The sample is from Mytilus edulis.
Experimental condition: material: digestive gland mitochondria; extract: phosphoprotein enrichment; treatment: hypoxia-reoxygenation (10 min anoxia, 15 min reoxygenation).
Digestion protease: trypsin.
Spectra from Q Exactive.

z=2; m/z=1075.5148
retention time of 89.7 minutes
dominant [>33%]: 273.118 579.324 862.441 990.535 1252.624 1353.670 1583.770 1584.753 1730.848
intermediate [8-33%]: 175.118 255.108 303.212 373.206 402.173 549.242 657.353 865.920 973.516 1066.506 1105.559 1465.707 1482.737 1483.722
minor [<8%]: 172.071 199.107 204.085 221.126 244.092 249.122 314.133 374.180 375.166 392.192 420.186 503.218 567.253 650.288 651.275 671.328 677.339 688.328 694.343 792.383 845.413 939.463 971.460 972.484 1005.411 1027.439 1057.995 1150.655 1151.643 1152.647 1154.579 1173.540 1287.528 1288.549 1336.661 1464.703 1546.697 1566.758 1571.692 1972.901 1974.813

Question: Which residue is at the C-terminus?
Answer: Residue: arginine (R).

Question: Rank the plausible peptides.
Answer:
#1 GNTFFTETFDKPADFEKR	0.99

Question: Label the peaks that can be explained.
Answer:
  172.071 b2
  175.118 y1
  221.126 internal TF-CO
  249.122 internal TF
  255.108 b3-H2O
  273.118 b3
  303.212 y2
  392.192 a4
  402.173 b4-H2O
  420.186 b4
  549.242 b5-H2O
  567.253 b5
  579.324 y4
  650.288 b6-H2O
  651.275 b6-NH3
  677.339 y11++
  688.328 internal PADFEK
  694.343 y5
  792.383 y13++
  845.413 y7-NH3
  862.441 y7
  865.920 y14++
  939.463 y15++
  973.516 y8-NH3
  990.535 y8
  1027.439 b9-H2O
  1066.506 prec-H2O++
  1105.559 y9
  1252.624 y10
  1336.661 y11-NH3
  1353.670 y11
  1464.703 y12-H2O
  1465.707 y12-NH3
  1482.737 y12
  1566.758 y13-NH3
  1571.692 b14
  1583.770 y13
  1730.848 y14

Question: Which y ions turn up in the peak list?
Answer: y1, y2, y4, y5, y7, y8, y9, y10, y11, y12, y13, y14 and y15.

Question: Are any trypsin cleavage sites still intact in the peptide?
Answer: The chain stayed uncut after K17, which makes 1.

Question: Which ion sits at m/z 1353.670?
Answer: The ion y11 accounts for m/z 1353.670: the last 11 residues (TFDKPADFEKR), charge 1+.

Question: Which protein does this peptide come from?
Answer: CANX (MEDL_52461, A0A8S3U3S3), residues 57 to 74.